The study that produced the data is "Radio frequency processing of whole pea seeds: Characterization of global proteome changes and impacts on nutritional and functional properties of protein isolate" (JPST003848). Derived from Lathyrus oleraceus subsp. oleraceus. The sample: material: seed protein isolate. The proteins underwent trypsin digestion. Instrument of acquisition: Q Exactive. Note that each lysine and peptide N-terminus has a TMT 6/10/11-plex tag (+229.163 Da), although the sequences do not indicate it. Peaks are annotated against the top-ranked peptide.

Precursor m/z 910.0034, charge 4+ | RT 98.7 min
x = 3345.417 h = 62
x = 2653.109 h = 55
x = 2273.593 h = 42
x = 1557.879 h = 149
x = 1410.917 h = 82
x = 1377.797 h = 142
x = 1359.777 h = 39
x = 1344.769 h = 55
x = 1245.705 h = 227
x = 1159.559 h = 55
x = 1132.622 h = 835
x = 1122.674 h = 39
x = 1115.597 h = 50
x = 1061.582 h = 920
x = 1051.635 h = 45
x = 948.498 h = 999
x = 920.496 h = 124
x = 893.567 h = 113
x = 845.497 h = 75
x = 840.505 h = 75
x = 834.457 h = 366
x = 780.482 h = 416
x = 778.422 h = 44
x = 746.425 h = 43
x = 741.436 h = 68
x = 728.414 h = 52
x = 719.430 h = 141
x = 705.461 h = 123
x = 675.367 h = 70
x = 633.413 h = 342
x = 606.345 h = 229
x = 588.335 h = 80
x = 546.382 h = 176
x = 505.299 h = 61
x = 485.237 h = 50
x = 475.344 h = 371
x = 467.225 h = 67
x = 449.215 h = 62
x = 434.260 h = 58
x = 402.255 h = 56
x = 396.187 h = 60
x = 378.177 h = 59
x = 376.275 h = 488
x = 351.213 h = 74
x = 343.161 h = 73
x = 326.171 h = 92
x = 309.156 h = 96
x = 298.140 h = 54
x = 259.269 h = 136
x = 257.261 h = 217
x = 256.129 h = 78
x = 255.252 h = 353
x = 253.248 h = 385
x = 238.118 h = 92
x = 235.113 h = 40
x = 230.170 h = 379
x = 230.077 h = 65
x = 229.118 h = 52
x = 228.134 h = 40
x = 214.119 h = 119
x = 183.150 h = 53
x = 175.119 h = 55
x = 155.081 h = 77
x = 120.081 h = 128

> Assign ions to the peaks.
y1 376.275 | y2 475.344 | y3 546.382 | y4 633.413 | y5 780.482 | y6 893.567 | y8 1051.635 | y9 1122.674 | y12 1377.797 | b2 434.260 | b3 505.299 | b4 606.345 | b5 719.430 | b6 834.457 | b7 948.498 | b8 1061.582 | b9 1132.622 | b10 1245.705 | b11 1344.769 | b13 1557.879 | y12-H2O 1359.777 | b4-H2O 588.335 | b9-NH3 1115.597 | internal-PG 155.081 | internal-VN 214.119 | internal-NL 228.134 | internal-ID 229.118 | internal-DN 230.077 | internal-PGT-H2O 238.118 | internal-PGT 256.129 | internal-IDN 343.161 | internal-PGTASA 485.237 | imm. F 120.081 | intact tag 230.170

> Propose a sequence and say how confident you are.
GFATIDNLALVNVEGTGMAGVPGTASAIFSAVK
Reliability: firm, 99%

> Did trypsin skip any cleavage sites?
None were missed.

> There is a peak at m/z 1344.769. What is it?
Assignment for m/z 1344.769: b11, i.e. the first 11 residues (GFATIDNLALV), charge 1+.

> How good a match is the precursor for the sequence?
Using the theoretical m/z of 909.9982, one obtains an error of +5.7 ppm.